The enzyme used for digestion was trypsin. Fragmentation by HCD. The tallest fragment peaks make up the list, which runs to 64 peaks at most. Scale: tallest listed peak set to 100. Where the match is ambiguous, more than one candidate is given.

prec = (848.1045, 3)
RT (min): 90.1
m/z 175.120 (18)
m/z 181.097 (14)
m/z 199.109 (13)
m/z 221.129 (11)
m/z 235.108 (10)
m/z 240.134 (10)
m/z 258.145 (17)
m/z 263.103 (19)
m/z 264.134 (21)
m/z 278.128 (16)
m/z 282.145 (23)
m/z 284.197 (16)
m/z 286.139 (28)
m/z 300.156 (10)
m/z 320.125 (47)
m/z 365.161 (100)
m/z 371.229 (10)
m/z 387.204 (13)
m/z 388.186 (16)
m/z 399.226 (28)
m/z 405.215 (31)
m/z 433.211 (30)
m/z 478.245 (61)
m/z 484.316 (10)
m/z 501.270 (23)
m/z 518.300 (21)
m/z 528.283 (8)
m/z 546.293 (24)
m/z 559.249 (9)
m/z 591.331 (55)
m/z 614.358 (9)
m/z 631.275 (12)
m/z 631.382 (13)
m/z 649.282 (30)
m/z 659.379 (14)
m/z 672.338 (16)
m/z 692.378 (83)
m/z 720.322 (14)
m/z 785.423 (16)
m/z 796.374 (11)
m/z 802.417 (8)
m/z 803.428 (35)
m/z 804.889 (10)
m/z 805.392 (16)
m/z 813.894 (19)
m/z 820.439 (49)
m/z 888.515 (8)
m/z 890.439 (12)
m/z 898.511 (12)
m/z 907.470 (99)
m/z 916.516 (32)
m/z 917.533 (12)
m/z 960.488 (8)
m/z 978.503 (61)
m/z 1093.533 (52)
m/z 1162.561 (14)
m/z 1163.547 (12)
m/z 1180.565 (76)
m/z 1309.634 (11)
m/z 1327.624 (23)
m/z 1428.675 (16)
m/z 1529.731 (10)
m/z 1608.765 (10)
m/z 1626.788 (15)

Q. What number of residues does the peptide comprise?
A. 24 residues long.

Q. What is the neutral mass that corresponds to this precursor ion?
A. From (m/z − 1.00728) × 3 we get 2541.292 Da.

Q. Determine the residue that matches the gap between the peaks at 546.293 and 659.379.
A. Gap of 113.086 observed, consistent with residue mass 113.084 for leucine or isoleucine (L/I).

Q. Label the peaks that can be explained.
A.
  175.12 y1
  278.13 y2
  365.16 y3
  478.25 y4
  591.33 y5
  692.38 y6
  820.44 y7
  907.47 y8
  978.50 y9
  1093.53 y10
  1180.57 y11
  1327.62 y12
  1428.68 y13
  1529.73 y14
  1626.79 y15
  813.89 y15^2+
  263.10 b2
  320.13 b3
  433.21 b4
  546.29 b5
  659.38 b6
  803.43 b8
  916.52 b9
  890.44 y8-NH3
  960.49 y9-H2O
  1162.56 y11-H2O
  1163.55 y11-NH3
  1309.63 y12-H2O
  1608.77 y15-H2O
  804.89 y15-H2O^2+
  528.28 b5-H2O
  785.42 b8-H2O
  898.51 b9-H2O
  235.11 a2
  405.22 a4
  518.30 a5
  631.38 a6
  181.10 internal PT-H2O
  199.11 internal PT
  240.13 internal LSG-H2O
  258.15 internal LSG
  282.15 internal PTT-H2O
  284.20 internal GLL
  286.14 internal DGL
  300.16 internal PTT
  371.23 internal LLSG
  388.19 internal ASQT
  399.23 internal DGLL
  649.28 internal PTTFSD
  805.39 y15-H2O^2+ isotope

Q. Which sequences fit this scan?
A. FDGLLLSGLPTTFSDASQTLISCR
Reliability: 0.99
Runners-up: none in contention

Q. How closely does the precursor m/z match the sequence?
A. By calculation the m/z is 848.1001, which means an error of +5.2 ppm.